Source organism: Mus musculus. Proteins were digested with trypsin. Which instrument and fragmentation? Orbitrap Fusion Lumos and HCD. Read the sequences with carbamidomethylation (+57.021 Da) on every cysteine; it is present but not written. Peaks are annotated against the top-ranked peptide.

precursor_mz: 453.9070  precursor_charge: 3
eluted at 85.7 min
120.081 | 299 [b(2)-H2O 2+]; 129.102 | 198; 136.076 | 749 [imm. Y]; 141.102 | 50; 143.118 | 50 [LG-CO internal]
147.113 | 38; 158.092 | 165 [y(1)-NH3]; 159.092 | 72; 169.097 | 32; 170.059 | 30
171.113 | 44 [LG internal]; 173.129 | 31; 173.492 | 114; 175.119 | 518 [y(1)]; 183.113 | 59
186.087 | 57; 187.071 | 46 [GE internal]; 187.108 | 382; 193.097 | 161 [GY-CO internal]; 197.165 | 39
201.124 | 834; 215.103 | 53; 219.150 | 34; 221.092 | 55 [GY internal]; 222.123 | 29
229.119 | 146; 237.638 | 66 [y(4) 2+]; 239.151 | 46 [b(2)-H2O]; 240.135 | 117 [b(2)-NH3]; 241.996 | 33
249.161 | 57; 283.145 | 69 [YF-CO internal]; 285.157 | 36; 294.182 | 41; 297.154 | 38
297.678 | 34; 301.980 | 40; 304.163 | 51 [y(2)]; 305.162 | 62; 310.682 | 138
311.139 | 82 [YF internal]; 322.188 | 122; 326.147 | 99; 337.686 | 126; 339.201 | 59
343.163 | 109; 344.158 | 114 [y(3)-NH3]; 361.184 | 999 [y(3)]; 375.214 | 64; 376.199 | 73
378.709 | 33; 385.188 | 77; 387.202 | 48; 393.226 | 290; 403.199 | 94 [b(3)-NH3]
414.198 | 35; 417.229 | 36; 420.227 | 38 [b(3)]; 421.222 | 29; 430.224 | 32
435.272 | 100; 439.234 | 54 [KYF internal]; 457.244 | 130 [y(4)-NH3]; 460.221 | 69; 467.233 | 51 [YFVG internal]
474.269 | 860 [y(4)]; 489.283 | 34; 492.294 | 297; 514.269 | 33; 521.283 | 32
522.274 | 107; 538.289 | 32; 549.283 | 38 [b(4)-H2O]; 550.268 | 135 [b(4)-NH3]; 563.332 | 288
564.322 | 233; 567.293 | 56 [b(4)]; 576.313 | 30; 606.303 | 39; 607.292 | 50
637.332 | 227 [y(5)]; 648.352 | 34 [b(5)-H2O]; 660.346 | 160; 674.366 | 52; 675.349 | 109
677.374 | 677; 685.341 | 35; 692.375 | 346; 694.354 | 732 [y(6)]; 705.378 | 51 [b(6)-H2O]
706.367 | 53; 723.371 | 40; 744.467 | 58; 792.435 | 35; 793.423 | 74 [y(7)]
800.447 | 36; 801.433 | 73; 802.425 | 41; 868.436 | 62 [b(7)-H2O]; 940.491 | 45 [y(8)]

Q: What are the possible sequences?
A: QKYFVGYLGER (confidence 99%)